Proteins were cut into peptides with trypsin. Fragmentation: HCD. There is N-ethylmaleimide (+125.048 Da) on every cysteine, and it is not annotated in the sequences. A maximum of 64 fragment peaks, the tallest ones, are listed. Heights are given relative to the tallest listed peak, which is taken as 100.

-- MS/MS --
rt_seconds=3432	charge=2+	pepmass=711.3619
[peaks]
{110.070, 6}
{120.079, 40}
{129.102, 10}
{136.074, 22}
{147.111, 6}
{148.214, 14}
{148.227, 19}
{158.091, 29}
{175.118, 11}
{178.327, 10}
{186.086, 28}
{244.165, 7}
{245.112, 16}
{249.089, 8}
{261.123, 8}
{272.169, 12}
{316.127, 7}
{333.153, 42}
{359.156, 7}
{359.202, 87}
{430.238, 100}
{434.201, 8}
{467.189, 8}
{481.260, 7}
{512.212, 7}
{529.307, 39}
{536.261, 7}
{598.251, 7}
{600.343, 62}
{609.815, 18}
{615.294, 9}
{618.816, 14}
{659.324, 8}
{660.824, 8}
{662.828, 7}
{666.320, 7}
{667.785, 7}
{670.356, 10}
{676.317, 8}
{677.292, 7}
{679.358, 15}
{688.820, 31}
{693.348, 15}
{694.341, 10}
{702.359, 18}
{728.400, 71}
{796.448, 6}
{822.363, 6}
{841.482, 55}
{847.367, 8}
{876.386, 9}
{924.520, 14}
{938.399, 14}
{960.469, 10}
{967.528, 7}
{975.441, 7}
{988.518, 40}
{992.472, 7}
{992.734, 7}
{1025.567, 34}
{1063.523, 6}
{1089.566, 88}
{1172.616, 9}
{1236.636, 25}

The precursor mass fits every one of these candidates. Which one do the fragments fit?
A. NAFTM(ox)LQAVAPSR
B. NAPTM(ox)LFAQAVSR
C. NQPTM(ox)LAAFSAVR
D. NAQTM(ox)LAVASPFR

The answer is NAFTM(ox)LQAVAPSR, option A. b and y ions that find a matching peak: 16 for A, 4 for B, 1 for C and 4 for D.

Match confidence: firm
Ions assigned: y1 175.118, y3 359.202, y4 430.238, y5 529.307, y6 600.343, y7 728.400, y8 841.482, y9 988.518, y10 1089.566, y11 1236.636, y11 2+ 618.816, b2 186.086, b3 333.153, b4 434.201, b9 992.472, b10 1063.523, y9-CH4SO 924.520, y10-CH4SO 1025.567, y11-H2O 2+ 609.815, b3-NH3 316.127, b6-NH3 677.292, b8-NH3 876.386, a2 158.091, precursor-CH4SO 2+ 679.358, precursor-H2O 2+ 702.359, internal TM(ox) 249.089, internal M(ox)L 261.123, internal AFTM(ox) 467.189, imm F 120.079